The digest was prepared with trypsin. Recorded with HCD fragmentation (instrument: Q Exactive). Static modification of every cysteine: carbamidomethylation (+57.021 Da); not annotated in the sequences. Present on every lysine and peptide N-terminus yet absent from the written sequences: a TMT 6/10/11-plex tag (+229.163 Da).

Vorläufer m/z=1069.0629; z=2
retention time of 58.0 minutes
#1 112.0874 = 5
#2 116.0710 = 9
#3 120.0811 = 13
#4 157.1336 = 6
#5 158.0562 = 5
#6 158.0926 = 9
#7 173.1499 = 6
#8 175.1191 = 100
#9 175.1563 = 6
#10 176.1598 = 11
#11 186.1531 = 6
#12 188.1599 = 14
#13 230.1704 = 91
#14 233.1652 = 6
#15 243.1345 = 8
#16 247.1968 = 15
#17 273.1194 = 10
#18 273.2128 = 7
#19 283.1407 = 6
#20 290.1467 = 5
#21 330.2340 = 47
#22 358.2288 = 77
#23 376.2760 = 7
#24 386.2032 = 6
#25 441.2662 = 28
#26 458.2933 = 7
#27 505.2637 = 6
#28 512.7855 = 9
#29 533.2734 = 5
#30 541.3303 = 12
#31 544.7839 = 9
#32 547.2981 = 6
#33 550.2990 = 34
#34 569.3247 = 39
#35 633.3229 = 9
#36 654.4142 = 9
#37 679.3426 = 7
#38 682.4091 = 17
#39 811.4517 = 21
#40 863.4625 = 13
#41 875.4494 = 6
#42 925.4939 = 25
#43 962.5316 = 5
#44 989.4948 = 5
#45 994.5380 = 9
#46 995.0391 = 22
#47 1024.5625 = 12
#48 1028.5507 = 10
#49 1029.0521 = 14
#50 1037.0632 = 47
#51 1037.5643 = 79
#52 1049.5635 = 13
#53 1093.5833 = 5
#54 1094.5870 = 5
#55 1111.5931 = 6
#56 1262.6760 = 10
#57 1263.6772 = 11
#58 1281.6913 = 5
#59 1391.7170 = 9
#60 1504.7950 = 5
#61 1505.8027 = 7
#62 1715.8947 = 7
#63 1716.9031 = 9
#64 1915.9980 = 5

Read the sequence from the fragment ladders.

Precursor m/z = 1069.0629, charge = 2+, neutral mass = 2136.111 Da.

y series, read from the C-terminus, beginning at water plus a proton (19.018):
y1 175.1191: +156.1013 = R
y2 290.1467: +115.0276 = D
y4 550.2990: +260.1523 = a mass that would fit F + L/I
y5 679.3426: +129.0436 = E
y7 863.4625: +184.1199 = a mass that would fit A + L/I
y8 962.5316: +99.0691 = V
y9 1049.5635: +87.0319 = S
y11 1262.6760: +213.1125 = a mass that would fit G + R, or N + V
y12 1391.7170: +129.0410 = E
y13 1504.7950: +113.0780 = L/I
From the end of the y ladder to the whole peptide (MH+): 632.32 = a stretch of undetermined residues

b series from the N-terminal end, starting value H+ (1.007):
b1 358.2288: +357.2215 = Q with the terminal +229.16
b2 505.2637: +147.0349 = M(+15.99)
b3 633.3229: +128.0592 = Q
b5 875.4494: +242.1265 = a mass that would fit E + L/I
b6 989.4948: +114.0454 = N

Between the cleavages of b 989.4948 and y 1049.5635, by the precursor mass: 99.07 = V

Reading, N- to C-terminus: QM[Oxidation]QLENVSV[184.1199]E[260.1523]DR (unresolved stretches are given as masses). Leu and Ile weigh the same, so both are written L.

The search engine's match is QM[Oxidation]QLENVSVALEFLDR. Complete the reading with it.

- AL: calculated 184.121, observed 184.1199
- FL: calculated 260.152, observed 260.1523
Peptide mass: 2136.109 Da (calculated).

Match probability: 0.99
Peak labels: y1 = 175.12 | y2 = 290.15 | y4 = 550.30 | y5 = 679.34 | y7 = 863.46 | y8 = 962.53 | y9 = 1049.56 | y11 = 1262.68 | y12 = 1391.72 | y13 = 1504.80 | b1 = 358.23 | b2 = 505.26 | b3 = 633.32 | b5 = 875.45 | b6 = 989.49 | y1-NH3 = 158.09 | y2-NH3 = 273.12 | y3-NH3 = 386.20 | y4-NH3 = 533.27 | y15-CH4SO = 1715.89 | b2-CH4SO = 441.27 | b3-CH4SO = 569.32 | b4-CH4SO = 682.41 | b5-CH4SO = 811.45 | b6-CH4SO = 925.49 | b7-CH4SO = 1024.56 | b8-CH4SO = 1111.59 | a1 = 330.23 | precursor-CH4SO²⁺ = 1037.06 | imm(R-NH3) = 112.09 | imm(F) = 120.08 | intact tag = 230.17 | precursor-CH4SO²⁺ 13C = 1037.56 | y11 13C = 1263.68 | y13 13C = 1505.80 | y15-CH4SO 13C = 1716.90